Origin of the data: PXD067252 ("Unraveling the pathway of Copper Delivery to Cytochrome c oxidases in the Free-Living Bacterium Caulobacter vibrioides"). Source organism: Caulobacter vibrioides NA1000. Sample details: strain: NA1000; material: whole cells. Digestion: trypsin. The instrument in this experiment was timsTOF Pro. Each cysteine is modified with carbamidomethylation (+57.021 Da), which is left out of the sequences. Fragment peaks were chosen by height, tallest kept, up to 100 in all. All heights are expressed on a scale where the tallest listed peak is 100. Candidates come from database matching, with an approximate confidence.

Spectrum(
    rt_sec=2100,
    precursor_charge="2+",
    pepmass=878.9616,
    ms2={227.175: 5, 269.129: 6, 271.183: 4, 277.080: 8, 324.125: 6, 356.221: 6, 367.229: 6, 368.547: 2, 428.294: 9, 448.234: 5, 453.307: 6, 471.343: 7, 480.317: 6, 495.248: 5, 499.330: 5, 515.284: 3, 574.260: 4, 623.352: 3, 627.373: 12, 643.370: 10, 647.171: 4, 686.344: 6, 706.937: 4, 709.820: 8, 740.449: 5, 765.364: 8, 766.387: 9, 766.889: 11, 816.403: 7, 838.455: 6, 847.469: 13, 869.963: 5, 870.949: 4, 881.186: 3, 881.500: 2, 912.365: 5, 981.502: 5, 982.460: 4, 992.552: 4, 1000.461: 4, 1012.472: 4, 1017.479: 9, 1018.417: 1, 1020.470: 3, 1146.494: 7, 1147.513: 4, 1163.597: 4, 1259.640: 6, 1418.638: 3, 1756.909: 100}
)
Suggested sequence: IIISAIEHDAVM[+15.9949]ETAK
How sure: 0.90
Bonds covered: 5 of 15 | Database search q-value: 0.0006 | Residues the ladder does not order: I3-I6, H8-D9, A10-M12, E13-K16
Annotated peaks: b2 (227.175), y4 (448.234), b5-H2O (480.317), b7 (740.449), y8-CH4SO (816.403), prec-H2O++ (869.963), b9 (992.552), y9 (1017.479), y10 (1146.494), prec (1756.909)